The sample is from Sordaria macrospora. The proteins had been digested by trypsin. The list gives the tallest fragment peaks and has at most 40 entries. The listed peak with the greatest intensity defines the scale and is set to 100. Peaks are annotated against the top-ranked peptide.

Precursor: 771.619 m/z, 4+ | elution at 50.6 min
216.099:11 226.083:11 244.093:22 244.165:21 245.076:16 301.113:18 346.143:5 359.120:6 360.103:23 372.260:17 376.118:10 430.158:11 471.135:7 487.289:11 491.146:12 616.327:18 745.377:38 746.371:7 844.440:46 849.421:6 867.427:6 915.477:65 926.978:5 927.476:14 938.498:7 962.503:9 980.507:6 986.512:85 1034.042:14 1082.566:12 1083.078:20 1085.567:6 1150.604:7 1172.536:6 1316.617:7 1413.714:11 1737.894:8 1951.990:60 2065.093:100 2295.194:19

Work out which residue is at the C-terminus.
The residue is lysine (K).

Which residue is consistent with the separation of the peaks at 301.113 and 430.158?
The gap is 129.045, which matches glutamate (E), residue mass 129.043.

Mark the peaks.
2065.09 y20+, 986.51 y9+, 915.48 y8+, 1951.99 y19+, 844.44 y7+, 745.38 y6+, 360.10 int DED, 244.09 int NE, 244.17 y2+, 2295.19 y22+, 616.33 y5+, 301.11 b3+, 372.26 y3+, 245.08 int ED, 1082.57 y21++, 491.15 int DEDM, 1413.71 y14+, 216.10 int NE-CO, 226.08 int NE-H2O, 430.16 b4+, 487.29 y4+, 376.12 int EDM, 1737.89 y17+, 1085.57 y10+, 359.12 int NED, 926.98 y18++, 346.14 int DMV

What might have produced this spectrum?
DANEDEDMVLVDRPAPGSSVAAVEEDKPK
Confidence in the match: 99%